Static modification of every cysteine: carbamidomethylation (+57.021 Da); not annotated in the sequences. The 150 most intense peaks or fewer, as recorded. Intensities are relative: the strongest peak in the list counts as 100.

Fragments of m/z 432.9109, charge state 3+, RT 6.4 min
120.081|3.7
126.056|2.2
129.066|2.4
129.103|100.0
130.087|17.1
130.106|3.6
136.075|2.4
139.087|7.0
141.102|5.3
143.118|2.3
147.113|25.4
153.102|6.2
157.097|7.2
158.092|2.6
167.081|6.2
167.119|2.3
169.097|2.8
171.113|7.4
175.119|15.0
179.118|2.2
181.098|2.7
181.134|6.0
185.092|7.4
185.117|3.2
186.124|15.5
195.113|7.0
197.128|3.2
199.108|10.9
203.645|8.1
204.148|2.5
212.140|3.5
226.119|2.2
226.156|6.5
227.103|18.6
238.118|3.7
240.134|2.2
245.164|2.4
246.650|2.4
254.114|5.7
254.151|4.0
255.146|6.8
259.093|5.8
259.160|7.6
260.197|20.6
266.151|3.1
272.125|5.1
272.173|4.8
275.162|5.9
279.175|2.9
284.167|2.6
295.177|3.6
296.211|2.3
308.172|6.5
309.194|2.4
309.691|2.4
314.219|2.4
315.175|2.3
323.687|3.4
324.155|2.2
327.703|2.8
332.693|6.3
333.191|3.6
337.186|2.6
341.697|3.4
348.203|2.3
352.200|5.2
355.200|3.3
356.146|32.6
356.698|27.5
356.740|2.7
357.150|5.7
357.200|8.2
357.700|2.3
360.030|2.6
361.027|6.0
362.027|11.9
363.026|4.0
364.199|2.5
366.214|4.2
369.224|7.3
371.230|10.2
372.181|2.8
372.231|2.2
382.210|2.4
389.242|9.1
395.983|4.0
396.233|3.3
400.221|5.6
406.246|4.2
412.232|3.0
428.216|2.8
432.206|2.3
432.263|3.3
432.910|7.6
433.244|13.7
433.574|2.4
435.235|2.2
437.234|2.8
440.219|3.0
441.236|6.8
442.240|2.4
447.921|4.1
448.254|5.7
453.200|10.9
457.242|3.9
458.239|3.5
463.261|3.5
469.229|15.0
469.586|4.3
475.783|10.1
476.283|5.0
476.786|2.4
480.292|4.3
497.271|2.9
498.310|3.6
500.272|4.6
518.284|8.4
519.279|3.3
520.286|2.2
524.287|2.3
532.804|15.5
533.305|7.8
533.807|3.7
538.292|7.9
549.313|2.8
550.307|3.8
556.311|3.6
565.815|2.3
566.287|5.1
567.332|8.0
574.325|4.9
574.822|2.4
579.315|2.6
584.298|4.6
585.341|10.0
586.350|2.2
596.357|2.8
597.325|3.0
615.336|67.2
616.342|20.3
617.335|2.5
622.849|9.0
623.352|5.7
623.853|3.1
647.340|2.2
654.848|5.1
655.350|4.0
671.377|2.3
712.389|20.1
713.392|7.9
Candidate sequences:
  GKKPSSPPEELK (99%)
Modifications: none
Theoretical neutral mass: 1295.7085 Da
Cleavages seen: 9 of 11
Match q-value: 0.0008
Species: Homo sapiens
Termini: one end was not made by the enzyme
Annotation: y1 = 147.113; y2 = 260.197; y3 = 389.242; y4 = 518.284; y5 = 615.336; y5(2+) = 308.172; y6 = 712.389; y6(2+) = 356.698; b2 = 186.124; b3 = 314.219; b5 = 498.310; b6 = 585.341; b7(2+) = 341.697; y1-H2O = 129.103; y1-NH3 = 130.087; y3-H2O = 371.230; y4-H2O = 500.272; y5-H2O = 597.325; b2-NH3 = 169.097; b3-H2O = 296.211; b5-H2O = 480.292; b6-H2O = 567.332; b6-H2O(2+) = 284.167; b7-H2O(2+) = 332.693; precursor(3+) = 432.910; internal PSS-H2O = 254.114; internal PSS = 272.125; internal PPE = 324.155; internal PEE = 356.146; internal KPSS = 400.221; internal PPEE = 453.200; internal PEEL = 469.229; internal PPEEL = 566.287; y1-H2O isotope = 130.106; b7-H2O(2+) isotope = 333.191; internal PEE isotope = 357.150; y6(2+) isotope = 357.200; y6(2+) 2nd isotope = 357.700; y3-H2O isotope = 372.231; y5 isotope = 616.342; y6 isotope = 713.392

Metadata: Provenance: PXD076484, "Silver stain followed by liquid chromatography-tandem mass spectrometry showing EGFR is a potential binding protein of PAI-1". The biological source of the sample is Homo sapiens. Sample details: strain: Panc-1; material: pancreatic ductal adenocarcinoma cells; treatment: pull-down with bait Flag-PAI-1; extract: anti-Flag immunoprecipitate. The digest was prepared with trypsin. Tandem mass spectra were obtained on Q Exactive Plus by means of HCD fragmentation.